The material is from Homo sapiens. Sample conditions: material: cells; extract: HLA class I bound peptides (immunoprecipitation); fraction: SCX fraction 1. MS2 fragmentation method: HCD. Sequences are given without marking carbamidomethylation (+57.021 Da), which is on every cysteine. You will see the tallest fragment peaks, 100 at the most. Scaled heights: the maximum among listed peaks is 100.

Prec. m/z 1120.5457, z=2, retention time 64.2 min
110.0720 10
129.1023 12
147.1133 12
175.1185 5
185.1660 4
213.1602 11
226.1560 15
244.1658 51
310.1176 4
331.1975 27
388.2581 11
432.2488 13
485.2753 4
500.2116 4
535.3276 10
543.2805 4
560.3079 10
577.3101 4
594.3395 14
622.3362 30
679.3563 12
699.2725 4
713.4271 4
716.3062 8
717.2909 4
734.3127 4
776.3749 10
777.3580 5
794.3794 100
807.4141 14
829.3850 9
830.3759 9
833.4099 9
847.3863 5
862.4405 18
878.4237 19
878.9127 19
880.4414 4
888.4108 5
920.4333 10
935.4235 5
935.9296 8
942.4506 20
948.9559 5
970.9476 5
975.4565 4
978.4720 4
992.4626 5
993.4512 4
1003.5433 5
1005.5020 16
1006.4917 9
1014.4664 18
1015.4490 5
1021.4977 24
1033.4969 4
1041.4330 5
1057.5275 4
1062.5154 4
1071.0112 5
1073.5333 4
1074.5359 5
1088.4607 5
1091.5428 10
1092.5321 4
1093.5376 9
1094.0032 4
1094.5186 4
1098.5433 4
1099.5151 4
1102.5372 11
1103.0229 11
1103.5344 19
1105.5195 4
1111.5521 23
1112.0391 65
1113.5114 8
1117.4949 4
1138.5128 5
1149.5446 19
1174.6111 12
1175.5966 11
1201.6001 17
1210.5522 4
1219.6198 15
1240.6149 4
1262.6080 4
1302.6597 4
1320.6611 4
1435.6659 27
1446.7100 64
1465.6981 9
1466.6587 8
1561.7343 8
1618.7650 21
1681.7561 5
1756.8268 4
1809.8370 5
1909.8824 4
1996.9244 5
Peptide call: VLSANHGDPSIQTSGSEQTSPK
Probability correct: 0.99
PTMs: none; Monoisotopic mass: 2239.0717 Da; Share of listed intensity explained: 64%; Bonds covered: 19 of 21; Protein: Protein bicaudal C homolog 1 (BICC1, Q9H694); Protein's organism: Homo sapiens; Stretches of unproven order: P9-S10, S16-E17
Ions assigned: 147.11 is y1; 244.17 is y2; 331.20 is y3; 432.25 is y4; 560.31 is y5; 776.37 is y7; 833.41 is y8; 920.43 is y9; 1021.50 is y10; 1149.54 is y11; 1262.61 is y12; 1446.71 is y14; 1561.73 is y15; 1618.77 is y16; 878.42 is y17(2+); 935.42 is y18(2+); 970.95 is y19(2+); 1014.47 is y20(2+); 1071.01 is y21(2+); 213.16 is b2; 485.28 is b5; 622.34 is b6; 679.36 is b7; 794.38 is b8; 978.47 is b10; 1091.54 is b11; 1219.62 is b12; 1320.66 is b13; 1909.88 is b19; 1996.92 is b20; 129.10 is y1-H2O; 226.16 is y2-H2O; 543.28 is y5-NH3; 1062.52 is y21-NH3(2+); 777.36 is b8-NH3; 1073.53 is b11-H2O; 1074.54 is b11-NH3; 1201.60 is b12-H2O; 1302.66 is b13-H2O; 185.17 is a2; 594.34 is a6; 1111.55 is prec-H2O(2+); 1112.04 is prec-NH3(2+); 310.12 is int(HGD); 110.07 is imm H; 935.93 is y18(2+) M+1